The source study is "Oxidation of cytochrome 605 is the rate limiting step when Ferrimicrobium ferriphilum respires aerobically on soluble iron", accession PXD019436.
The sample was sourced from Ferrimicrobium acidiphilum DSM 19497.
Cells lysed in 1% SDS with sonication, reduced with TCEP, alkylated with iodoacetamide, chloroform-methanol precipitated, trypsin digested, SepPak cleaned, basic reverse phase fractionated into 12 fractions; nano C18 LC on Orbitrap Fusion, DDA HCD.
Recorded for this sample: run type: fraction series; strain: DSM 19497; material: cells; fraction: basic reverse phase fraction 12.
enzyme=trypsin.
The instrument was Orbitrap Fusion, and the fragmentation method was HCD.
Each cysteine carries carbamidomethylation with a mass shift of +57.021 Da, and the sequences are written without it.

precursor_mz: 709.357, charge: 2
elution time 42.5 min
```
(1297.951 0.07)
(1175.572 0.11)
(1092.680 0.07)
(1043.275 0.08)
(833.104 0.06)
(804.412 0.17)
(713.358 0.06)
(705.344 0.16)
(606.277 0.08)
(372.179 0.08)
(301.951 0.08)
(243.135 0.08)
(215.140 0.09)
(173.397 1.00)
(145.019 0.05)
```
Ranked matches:
1. IEEELVVTDDGAK (confidence 90%)
Molecular formula: C60H100N14O25
Taxon: Ferrimicrobium acidiphilum
Neutral mass: 1416.699 Da
Order taken from the database: I1-E2, E4-L5, T8-K13
Identified fragments: 215.140 = a2; 243.135 = b2; 372.179 = b3; 606.277 = y6; 705.344 = y7; 713.358 = b6; 804.412 = y8; 1175.572 = y11